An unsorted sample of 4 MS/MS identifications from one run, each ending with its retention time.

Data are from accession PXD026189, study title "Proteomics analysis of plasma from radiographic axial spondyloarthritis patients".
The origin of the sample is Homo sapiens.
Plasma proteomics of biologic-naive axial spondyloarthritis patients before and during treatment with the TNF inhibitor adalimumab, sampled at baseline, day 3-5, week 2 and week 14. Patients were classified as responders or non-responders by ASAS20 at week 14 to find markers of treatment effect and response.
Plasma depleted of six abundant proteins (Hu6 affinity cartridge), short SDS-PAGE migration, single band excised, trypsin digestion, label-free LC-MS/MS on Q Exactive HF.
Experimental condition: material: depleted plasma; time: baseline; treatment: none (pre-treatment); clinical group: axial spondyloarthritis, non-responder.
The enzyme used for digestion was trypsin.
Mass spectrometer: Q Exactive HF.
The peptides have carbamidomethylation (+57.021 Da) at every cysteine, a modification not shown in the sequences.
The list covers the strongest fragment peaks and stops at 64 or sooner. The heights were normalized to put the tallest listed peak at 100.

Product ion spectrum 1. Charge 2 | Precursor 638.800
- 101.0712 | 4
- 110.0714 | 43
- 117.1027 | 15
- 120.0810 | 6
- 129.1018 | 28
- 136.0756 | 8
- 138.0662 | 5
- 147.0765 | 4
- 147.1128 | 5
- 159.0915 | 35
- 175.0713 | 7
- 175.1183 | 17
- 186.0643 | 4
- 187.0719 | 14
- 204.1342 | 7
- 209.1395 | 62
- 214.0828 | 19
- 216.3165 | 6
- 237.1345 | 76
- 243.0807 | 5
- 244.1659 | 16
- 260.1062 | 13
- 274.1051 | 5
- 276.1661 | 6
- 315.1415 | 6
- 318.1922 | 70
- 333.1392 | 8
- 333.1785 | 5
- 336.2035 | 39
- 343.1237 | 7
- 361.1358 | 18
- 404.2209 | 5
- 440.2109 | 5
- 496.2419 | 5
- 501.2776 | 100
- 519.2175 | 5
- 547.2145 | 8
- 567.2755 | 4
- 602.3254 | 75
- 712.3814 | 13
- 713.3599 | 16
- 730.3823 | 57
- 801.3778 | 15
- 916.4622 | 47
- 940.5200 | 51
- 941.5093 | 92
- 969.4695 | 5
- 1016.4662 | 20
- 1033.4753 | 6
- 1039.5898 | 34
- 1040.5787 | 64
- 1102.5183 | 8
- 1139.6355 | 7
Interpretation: SSGQ(deam)WQTPGATR, 0.99
Peak identities: 101.0712 Q immonium, 147.0765 a(2)+, 159.0915 W immonium, 175.0713 b(2)+, 175.1183 y(1)+, 214.0828 b(3)-H2O+, 274.1051 int SGQ(deam), 276.1661 y(2)+, 333.1392 a(4)+, 343.1237 b(4)-H2O+, 361.1358 b(4)+, 404.2209 y(4)+, 501.2776 y(5)+, 519.2175 a(5)+, 547.2145 b(5)+, 602.3254 y(6)+, 713.3599 y(7)-NH3+, 730.3823 y(7)+, 916.4622 y(8)+, 1102.5183 y(10)+
Elution time: 28.4 minutes

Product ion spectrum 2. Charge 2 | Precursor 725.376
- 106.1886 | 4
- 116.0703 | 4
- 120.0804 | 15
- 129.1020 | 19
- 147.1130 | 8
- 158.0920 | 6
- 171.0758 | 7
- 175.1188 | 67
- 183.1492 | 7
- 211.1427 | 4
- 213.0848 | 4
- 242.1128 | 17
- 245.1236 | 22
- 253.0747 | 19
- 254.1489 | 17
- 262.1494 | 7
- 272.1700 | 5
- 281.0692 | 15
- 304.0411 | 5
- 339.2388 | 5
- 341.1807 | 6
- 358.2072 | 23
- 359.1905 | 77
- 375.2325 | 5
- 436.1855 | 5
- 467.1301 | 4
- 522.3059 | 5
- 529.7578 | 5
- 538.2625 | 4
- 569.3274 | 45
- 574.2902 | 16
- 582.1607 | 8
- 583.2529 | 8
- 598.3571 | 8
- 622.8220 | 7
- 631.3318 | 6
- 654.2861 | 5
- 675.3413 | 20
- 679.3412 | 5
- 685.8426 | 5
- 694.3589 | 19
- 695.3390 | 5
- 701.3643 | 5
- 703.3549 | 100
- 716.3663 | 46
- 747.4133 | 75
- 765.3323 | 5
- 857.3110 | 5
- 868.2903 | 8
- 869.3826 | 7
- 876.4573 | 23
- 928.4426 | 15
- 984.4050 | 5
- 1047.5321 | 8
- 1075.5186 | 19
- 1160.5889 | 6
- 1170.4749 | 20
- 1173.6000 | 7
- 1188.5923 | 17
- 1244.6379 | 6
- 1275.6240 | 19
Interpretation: TSAGTRQ(deam)PQFISR, 0.95; else TSAGTRQPQ(deam)FISR, 0.05
Peak identities for the first candidate: 120.0804 F immonium, 158.0920 y(1)-NH3+, 171.0758 b(2)-H2O+, 175.1188 y(1)+, 242.1128 b(3)-H2O+, 245.1236 y(2)-NH3+, 262.1494 y(2)+, 358.2072 y(3)-NH3+, 375.2325 y(3)+, 522.3059 y(4)+, 538.2625 b(10)++, 574.2902 b(6)+, 622.8220 y(11)-NH3++, 631.3318 y(11)++, 716.3663 p-H2O++, 747.4133 y(6)+, 876.4573 y(7)+, 928.4426 b(9)+, 1075.5186 b(10)+, 1173.6000 y(10)-NH3+, 1188.5923 b(11)+, 1244.6379 y(11)-NH3+, 1275.6240 b(12)+
Elution time: 25.4 minutes

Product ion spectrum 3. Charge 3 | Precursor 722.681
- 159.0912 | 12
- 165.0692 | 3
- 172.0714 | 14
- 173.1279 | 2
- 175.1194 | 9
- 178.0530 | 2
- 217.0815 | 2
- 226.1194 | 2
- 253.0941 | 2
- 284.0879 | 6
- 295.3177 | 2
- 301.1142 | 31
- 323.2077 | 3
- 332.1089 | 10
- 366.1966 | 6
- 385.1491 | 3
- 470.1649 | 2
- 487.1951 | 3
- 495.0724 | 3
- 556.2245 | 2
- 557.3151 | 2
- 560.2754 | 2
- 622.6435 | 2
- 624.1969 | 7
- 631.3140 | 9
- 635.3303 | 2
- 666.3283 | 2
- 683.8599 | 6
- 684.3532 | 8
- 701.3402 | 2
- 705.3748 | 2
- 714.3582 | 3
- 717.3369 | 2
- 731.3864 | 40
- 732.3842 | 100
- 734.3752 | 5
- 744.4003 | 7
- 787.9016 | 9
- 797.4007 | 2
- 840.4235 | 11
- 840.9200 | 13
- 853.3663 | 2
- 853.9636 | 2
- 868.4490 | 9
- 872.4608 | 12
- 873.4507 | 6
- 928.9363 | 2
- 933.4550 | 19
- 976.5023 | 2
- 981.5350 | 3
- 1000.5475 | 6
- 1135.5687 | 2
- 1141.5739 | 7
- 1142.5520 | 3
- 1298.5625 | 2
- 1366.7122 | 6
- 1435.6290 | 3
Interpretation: NGQ(deam)WSEPPKCLHPCVISR, 0.85; else N(deam)GQWSEPPKCLHPCVISR, 0.15
Peak identities for the first candidate: 159.0912 W immonium, 172.0714 b(2)+, 175.1194 y(1)+, 217.0815 int SE, 284.0879 b(3)-NH3+, 301.1142 b(3)+, 323.2077 int PPK, 366.1966 y(6)++, 470.1649 b(4)-NH3+, 487.1951 b(4)+, 556.2245 b(5)-H2O+, 622.6435 y(15)+++, 635.3303 y(10)++, 683.8599 y(11)++, 714.3582 y(6)-NH3+, 731.3864 y(6)+, 732.3842 y(12)++, 787.9016 y(13)-H2O++, 840.4235 y(14)++, 840.9200 y(14)++ isotope, 868.4490 y(7)+, 933.4550 y(15)++, 981.5350 y(8)+, 1141.5739 y(9)+, 1298.5625 b(11)+, 1366.7122 y(11)+, 1435.6290 b(12)+
Elution time: 40.2 minutes

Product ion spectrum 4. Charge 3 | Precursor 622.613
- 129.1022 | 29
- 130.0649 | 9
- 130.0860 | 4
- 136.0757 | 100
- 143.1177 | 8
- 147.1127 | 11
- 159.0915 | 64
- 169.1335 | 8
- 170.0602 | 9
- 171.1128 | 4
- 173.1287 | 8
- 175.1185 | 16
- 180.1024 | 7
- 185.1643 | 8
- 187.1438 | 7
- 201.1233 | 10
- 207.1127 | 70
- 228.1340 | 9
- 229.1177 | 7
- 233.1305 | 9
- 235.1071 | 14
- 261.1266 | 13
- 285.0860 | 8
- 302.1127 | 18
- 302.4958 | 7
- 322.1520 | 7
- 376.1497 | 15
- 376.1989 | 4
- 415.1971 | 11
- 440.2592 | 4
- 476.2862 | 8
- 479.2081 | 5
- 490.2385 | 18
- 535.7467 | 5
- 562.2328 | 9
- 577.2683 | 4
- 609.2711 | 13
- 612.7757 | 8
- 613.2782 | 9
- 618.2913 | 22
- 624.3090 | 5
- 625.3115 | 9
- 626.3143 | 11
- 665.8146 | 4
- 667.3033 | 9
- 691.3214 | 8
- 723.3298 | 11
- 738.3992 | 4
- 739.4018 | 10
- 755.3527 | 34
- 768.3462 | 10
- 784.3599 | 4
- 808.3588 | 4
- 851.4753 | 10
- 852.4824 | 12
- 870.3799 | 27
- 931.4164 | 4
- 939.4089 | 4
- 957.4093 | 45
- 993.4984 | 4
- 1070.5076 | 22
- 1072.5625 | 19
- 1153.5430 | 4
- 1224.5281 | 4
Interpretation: AYWDIM(ox)ISN(deam)HQNSNR, 0.98
Peak identities: 136.0757 Y immonium, 159.0915 W immonium, 173.1287 int IS-CO, 175.1185 y(1)+, 201.1233 int IS, 207.1127 a(2)+, 229.1177 int DI, 233.1305 int IM(ox)-CO, 235.1071 b(2)+, 261.1266 int IM(ox), 302.1127 int WD, 376.1989 y(3)+, 415.1971 int WDI, 479.2081 y(8)++, 490.2385 y(4)+, 535.7467 y(9)++, 562.2328 int WDIM(ox), 577.2683 y(10)-CH4SO++, 609.2711 y(10)++, 618.2913 y(5)+, 665.8146 y(11)++, 691.3214 y(12)-CH4SO++, 723.3298 y(12)++, 755.3527 y(6)+, 870.3799 y(7)+, 939.4089 y(8)-H2O+, 957.4093 y(8)+, 1070.5076 y(9)+
Elution time: 53.5 minutes